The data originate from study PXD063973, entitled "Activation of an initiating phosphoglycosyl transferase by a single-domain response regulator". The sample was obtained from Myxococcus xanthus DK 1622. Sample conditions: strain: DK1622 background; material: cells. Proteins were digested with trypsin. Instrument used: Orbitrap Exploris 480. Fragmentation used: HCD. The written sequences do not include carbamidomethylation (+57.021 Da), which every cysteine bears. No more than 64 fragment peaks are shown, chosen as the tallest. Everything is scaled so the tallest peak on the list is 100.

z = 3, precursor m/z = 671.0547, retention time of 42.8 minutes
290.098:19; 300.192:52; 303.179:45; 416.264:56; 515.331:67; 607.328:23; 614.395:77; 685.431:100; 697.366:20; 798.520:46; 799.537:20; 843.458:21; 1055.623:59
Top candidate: TVVVTGASAGIGEALAVVLAGR [90%]
Mass error: -2.5 ppm; Cleavages seen: 9 of 21; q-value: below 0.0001; Observed mass: 2010.142 Da; Order not shown by the fragments: T1-V3, V4-G10, G12-A14, A20-R22
Fragment annotation:
290.098:19 [unknown]; 300.192:52 [b3]; 303.179:45 [y3]; 416.264:56 [y4]; 515.331:67 [y5]; 607.328:23 [unknown]; 614.395:77 [y6]; 685.431:100 [y7]; 697.366:20 [unknown]; 798.520:46 [y8]; 799.537:20 [unknown]; 843.458:21 [b10]; 1055.623:59 [y11]